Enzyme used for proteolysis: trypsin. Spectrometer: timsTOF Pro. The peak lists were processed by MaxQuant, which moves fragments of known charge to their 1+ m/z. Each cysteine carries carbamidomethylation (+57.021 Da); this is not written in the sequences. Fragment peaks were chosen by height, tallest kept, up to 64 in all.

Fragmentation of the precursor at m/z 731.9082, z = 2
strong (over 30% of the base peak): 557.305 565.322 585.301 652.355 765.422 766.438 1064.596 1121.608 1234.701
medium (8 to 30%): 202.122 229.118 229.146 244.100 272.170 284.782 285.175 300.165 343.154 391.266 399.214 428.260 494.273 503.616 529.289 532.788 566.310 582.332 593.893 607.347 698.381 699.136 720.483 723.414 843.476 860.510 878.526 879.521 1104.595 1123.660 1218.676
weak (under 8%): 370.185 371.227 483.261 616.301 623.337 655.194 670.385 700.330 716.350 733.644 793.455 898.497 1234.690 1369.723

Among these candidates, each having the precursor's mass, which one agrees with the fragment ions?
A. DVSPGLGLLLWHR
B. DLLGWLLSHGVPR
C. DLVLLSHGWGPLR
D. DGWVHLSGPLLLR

B. For the b and y ions, the match counts are 0 for A, 13 for B, 2 for C and 0 for D.

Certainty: almost certain, 99%
Assignments:
y2+: 272.170
y4+: 428.260
y5+: 565.322
y6+: 652.355
y7+: 765.422
y8+: 878.526
y9+: 1064.596
y10+: 1121.608
y11+: 1234.701
b2+: 229.118
b5+: 585.301
b6+: 698.381
b8+: 898.497
y8-H2O+: 860.510
y10-NH3+: 1104.595
b7-H2O+: 793.455
a5+: 557.305
a6+: 670.385